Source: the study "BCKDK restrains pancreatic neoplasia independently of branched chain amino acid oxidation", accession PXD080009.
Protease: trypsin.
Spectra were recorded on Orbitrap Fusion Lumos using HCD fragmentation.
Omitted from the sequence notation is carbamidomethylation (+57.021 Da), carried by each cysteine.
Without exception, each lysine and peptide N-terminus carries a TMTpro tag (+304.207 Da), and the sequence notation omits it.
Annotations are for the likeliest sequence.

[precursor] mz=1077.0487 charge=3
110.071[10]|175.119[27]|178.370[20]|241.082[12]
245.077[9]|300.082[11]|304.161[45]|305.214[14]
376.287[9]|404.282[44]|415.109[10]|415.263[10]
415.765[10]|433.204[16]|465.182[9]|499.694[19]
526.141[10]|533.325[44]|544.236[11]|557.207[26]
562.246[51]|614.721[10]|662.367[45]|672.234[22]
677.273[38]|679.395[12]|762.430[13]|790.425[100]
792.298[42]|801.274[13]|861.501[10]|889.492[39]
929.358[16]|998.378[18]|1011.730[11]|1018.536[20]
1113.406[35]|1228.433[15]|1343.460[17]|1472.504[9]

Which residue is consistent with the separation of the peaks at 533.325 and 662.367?
The difference is 129.042, which corresponds to glutamate (E), residue mass 129.043.

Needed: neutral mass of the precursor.
Mass (neutral) 3228.124 Da, computed as (m/z − 1.00728) × 3.

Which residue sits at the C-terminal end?
Arginine, symbol R.

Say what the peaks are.
790.425: b4 | 562.246: y4 | 304.161: y2 | 662.367: b3 | 533.325: b2 | 404.282: b1 | 792.298: y6 | 889.492: b5 | 677.273: y5 | 1113.406: y9-H3PO4 | 175.119: y1 | 557.207: y9-H3PO4^2 | 672.234: y11-H3PO4^2 | 1018.536: b6 | 499.694: y8-H3PO4^2 | 998.378: y8-H3PO4 | 1343.460: y11-H3PO4 | 929.358: y7 | 433.204: y3 | 1228.433: y10-H3PO4 | 305.214: intact tag | 762.430: a4 | 801.274: y13-H3PO4^2 | 544.236: y4-H2O | 110.071: Imm-H | 614.721: y10-H3PO4^2 | 861.501: a5 | 376.287: a1 | 1472.504: y12-H3PO4 | 245.077: internal-ED | 465.182: y7^2

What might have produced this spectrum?
* VEEQVEDS(ph)DDEEDDDS(ph)HDDEEER (99%)

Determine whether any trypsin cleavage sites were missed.
No site was missed.

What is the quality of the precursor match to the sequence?
By calculation the m/z is 1077.0493, which means an error of -0.6 ppm.